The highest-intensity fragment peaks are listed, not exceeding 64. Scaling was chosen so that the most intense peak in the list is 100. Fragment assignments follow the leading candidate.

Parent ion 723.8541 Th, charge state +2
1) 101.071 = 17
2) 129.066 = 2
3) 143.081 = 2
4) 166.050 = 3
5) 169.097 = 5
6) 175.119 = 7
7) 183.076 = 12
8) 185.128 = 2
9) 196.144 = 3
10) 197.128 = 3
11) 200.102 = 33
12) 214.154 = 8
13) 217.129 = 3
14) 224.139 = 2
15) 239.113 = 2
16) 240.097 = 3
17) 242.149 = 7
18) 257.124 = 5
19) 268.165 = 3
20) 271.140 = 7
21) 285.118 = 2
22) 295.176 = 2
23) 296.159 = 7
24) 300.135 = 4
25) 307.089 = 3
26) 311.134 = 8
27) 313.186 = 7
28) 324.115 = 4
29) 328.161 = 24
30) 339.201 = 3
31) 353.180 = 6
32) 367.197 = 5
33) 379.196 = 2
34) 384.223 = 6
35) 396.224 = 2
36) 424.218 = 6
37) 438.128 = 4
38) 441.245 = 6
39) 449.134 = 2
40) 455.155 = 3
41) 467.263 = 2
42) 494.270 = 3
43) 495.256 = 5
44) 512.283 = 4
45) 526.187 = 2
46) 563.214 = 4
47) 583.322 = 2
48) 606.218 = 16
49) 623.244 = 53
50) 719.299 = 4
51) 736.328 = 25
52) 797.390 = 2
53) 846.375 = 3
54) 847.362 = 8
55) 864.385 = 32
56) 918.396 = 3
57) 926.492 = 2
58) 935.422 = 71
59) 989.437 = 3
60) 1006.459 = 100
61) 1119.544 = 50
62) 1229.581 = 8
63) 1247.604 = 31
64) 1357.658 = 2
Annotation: 175.119 [y1 +R] | 324.115 [y2 +C(mmts)] | 455.155 [y3 +M] | 526.187 [y4 +A] | 623.244 [y5 +P] | 736.328 [y6 +L] | 864.385 [y7 +Q] | 935.422 [y8 +A] | 1006.459 [y9 +A] | 1119.544 [y10 +L] | 1247.604 [y11 +Q] | 200.102 [b2 +AQ] | 328.161 [b3 +Q] | 441.245 [b4 +L] | 512.283 [b5 +A] | 583.322 [b6 +A] | 307.089 [y2-NH3] | 438.128 [y3-NH3] | 606.218 [y5-NH3] | 719.299 [y6-NH3] | 847.362 [y7-NH3] | 918.396 [y8-NH3] | 989.437 [y9-NH3] | 183.076 [b2-NH3] | 311.134 [b3-NH3] | 424.218 [b4-NH3] | 494.270 [b5-H2O] | 495.256 [b5-NH3] | 143.081 [int AA] | 169.097 [int PA] | 185.128 [int LA] | 214.154 [int QL-CO] | 242.149 [int QL] | 257.124 [int QQ] | 271.140 [int AAQ] | 300.135 [int PAM] | 313.186 [int QLA] | 339.201 [int QLP] | 384.223 [int QLAA] | 449.134 [int PAMC(mmts)] | 101.071 [imm Q]
Candidate: AQQLAAQLPAMC(mmts)R
Assignment confidence: high, 99%
Close rivals: none close
Elemental formula: C59H103N19O17S3
Monoisotopic mass: 1445.6941 Da
Explained intensity: 89%
Bonds covered: 11 of 12
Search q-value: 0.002
Observed mass: 1445.694 Da

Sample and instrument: Species in the dataset: Triticum aestivum and Triticum turgidum subsp. durum. Proteins were cut into peptides with trypsin. Instrument = Q Exactive HF.